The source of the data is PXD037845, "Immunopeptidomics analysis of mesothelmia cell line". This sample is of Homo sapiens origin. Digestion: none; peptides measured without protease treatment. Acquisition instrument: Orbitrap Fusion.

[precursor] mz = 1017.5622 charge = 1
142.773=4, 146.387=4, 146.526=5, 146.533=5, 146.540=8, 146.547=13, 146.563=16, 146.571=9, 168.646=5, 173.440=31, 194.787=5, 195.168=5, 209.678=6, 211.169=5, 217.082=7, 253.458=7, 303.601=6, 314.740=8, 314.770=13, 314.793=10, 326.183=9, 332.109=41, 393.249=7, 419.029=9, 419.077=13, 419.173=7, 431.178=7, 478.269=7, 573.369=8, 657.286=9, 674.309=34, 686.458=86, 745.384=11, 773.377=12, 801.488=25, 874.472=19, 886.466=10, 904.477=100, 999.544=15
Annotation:
b2	217.08
b3	332.11
b4	431.18
b6-NH3	657.29
b6	674.31
y6	686.46
a7	745.38
b7	773.38
y7	801.49
b8	886.47
parent-H2O	999.54
First choice: SEDVSRVLI (99%)
Theoretical neutral mass: 1016.5502 Da | Precursor mass error: +4.6 ppm | Intensity explained: 43% | Bond coverage: 6 of 8 | Species: Homo sapiens | Measured neutral mass: 1016.555 Da | Residues whose order the peaks leave open: S1-E2, S5-R6